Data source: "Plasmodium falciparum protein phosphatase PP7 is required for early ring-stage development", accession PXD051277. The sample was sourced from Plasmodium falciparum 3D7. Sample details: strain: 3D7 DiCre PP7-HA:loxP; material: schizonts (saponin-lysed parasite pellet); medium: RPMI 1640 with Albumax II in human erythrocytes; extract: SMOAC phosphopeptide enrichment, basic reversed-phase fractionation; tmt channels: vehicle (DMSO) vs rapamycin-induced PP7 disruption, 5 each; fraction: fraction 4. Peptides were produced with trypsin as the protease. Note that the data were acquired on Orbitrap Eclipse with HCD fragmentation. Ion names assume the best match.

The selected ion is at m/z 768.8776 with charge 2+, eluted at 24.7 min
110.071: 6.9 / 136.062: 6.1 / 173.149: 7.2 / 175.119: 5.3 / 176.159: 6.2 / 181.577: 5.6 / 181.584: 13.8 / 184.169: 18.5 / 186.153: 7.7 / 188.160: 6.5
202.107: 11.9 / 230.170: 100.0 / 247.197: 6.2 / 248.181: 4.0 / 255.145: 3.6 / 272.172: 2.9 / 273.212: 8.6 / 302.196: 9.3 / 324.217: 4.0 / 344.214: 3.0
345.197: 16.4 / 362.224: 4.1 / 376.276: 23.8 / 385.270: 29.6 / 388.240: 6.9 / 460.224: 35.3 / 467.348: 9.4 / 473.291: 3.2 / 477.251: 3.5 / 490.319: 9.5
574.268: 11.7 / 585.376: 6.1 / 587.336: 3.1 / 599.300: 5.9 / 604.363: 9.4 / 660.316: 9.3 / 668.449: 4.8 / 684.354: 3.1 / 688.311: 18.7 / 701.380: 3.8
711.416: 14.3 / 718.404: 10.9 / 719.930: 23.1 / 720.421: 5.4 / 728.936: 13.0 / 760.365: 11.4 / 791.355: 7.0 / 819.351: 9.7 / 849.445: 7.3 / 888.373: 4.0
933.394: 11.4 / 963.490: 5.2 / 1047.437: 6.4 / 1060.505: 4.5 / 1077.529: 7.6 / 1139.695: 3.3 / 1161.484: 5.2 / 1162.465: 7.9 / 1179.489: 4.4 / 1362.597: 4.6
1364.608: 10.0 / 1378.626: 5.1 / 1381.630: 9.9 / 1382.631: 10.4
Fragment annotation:
ion	m/z
y1	376.276
y2	490.319
y3	604.363
y4	718.404
y5	849.445
y6	963.490
y7	1077.529
b1	345.197
b2	460.224
b3	574.268
b4	688.311
b5	819.351
b6	933.394
b7	1047.437
b8	1161.484
y2-NH3	473.291
y3-NH3	587.336
y4-NH3	701.380
y7-NH3	1060.505
a4	660.316
a5	791.355
parent-NH3++	760.365
tag ion	230.170
Call: (tmt)-DDNNMNNNK(tmt) (0.99)
PTMs: a TMT 6/10/11-plex tag on the N-terminus and a TMT 6/10/11-plex tag on K9
Monoisotopic mass: 1535.7404 Da
Precursor mass error: +0.2 ppm
Matched intensity: 50%
Cleavages seen: 8 of 8
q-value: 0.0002
Source protein: Double-strand break repair protein MRE11 (PF3D7_0107800, A0A143ZUM0)
Species: Plasmodium falciparum